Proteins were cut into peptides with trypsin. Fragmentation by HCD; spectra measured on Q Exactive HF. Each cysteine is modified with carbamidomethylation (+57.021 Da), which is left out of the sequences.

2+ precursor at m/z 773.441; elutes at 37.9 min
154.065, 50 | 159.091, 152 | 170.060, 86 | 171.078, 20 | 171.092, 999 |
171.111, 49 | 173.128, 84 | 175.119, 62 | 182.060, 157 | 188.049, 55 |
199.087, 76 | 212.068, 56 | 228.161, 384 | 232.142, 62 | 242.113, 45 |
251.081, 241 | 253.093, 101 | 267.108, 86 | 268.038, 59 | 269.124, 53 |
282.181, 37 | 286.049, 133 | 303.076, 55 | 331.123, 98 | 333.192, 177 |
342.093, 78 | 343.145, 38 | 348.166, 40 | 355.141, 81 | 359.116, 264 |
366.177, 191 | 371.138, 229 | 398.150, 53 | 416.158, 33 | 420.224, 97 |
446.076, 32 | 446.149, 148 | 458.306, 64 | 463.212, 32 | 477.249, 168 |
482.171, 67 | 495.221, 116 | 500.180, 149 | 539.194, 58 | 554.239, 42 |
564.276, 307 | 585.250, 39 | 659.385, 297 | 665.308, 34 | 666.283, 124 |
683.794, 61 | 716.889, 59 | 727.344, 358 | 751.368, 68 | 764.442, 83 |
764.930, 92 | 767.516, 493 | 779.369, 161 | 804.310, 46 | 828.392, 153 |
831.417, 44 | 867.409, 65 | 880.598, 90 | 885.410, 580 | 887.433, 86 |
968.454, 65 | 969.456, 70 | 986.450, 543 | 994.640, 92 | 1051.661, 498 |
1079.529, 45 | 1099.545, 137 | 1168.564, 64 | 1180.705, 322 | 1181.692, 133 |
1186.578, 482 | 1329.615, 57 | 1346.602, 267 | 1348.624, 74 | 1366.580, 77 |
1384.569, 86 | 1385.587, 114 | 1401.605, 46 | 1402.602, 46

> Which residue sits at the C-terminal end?
Arginine (R).

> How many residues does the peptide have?
14 amino acid residues.

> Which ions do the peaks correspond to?
y1	175.119
y2	232.142
b3-H2O	348.166
b3	366.177
y4	458.306
b4	495.221
y12^2	659.385
b6	666.283
a7	751.368
parent-H2O^2	764.442
parent-NH3^2	764.930
y7	767.516
b7	779.369
y8	880.598
y9	994.640
y10	1051.661
y11	1180.705

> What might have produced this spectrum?
IDHEGNLPVLLLGR
Match probability: 0.99

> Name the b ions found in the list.
b3, b4, b6 and b7.

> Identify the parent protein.
Serine protease HTRA1 (HTRA1, A0A3Q2H9Q8), residues 313 to 326.

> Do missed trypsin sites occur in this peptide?
Missed cleavages: none.

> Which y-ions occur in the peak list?
y1, y2, y4, y7, y8, y9, y10, y11 and y12.